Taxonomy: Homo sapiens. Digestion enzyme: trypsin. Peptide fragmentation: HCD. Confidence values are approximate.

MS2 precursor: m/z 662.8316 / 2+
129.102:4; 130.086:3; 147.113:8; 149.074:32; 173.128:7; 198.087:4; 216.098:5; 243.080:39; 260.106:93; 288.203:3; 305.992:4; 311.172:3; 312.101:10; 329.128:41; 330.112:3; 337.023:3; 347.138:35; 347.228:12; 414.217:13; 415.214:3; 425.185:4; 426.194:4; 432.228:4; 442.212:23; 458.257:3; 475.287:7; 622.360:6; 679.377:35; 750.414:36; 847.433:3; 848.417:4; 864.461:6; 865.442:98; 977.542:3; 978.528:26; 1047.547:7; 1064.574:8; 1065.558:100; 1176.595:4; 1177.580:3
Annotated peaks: 1065.56: y10, 865.44: y8, 260.11: b2, 329.13: b3-H2O, 243.08: b2-NH3, 750.41: y7, 679.38: y6, 347.14: b3, 978.53: y9, 442.21: b4-H2O, 347.23: y3, 147.11: y1, 1047.55: y10-H2O, 475.29: y4, 622.36: y5, 216.10: internal-QS, 129.10: y1-H2O, 1176.60: y11-NH3, 848.42: y8-NH3, 198.09: internal-QS-H2O, 847.43: y8-H2O, 330.11: b3-NH3, 130.09: y1-NH3, 458.26: y4-NH3
Peptide call: MQSIN[Deamidated]AGFQSLK - 99%
Theoretical neutral mass: 1323.6493 Da; Error: -0.5 ppm; Protein match: Transcription factor AP-4 (TFAP4, Q01664); Protein's organism: Homo sapiens